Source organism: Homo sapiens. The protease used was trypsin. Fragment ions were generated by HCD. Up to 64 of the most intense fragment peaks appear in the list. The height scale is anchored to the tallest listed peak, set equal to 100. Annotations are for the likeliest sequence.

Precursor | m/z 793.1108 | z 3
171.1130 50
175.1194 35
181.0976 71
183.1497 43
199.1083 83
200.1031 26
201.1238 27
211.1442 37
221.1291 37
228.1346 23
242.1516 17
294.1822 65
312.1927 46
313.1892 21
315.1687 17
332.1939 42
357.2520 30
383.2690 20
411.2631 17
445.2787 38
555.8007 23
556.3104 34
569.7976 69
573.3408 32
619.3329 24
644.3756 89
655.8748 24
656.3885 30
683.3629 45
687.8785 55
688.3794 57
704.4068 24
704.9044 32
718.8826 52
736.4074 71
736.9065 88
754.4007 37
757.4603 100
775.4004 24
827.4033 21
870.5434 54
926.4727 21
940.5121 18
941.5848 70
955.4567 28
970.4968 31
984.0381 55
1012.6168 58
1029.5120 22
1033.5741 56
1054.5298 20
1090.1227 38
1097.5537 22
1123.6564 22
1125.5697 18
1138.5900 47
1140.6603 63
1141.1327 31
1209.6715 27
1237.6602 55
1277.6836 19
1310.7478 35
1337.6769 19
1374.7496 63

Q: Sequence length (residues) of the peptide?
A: 23 residues.

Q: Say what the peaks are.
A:
  332.1939 y3+ +NAK
  445.2787 y4+ +L
  573.3408 y5+ +Q
  644.3756 y6+ +A
  757.4603 y7+ +L
  870.5434 y8+ +I
  941.5848 y9+ +A
  1012.6168 y10+ +A
  984.0381 y19++
  1033.5741 y20++ +V
  1090.1227 y21++ +I
  199.1083 b2+ +PT
  312.1927 b3+ +I
  411.2631 b4+ +V
  970.4968 b9+
  1138.5900 b11+ +PA
  569.7976 b11++
  1237.6602 b12+ +V
  619.3329 b12++
  683.3629 b13++ +Q
  718.8826 b14++ +A
  754.4007 b15++ +A
  201.1238 y2-NH3+
  315.1687 y3-NH3+
  556.3104 y5-NH3+
  1123.6564 y11-NH3+
  181.0976 b2-H2O+
  294.1822 b3-H2O+
  171.1130 a2+
  383.2690 a4+
  1209.6715 a12+
  200.1031 internal-QA
  228.1346 internal-VQ
  242.1516 internal-QL
  313.1892 internal-LAQ

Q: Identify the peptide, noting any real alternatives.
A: PTIVSNSRDPAVQAAILAQLNAK (99%)

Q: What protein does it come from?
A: RNA polymerase-associated protein RTF1 homolog (RTF1, Q92541), residues 601 to 623.

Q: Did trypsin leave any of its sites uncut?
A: Yes; the enzyme missed 1, after R8.

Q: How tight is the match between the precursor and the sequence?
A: The deviation from the calculated m/z of 793.1114 is -0.8 ppm.

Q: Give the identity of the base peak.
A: m/z 757.4603 is y7+: the last 7 residues (LAQLNAK), charge 1+.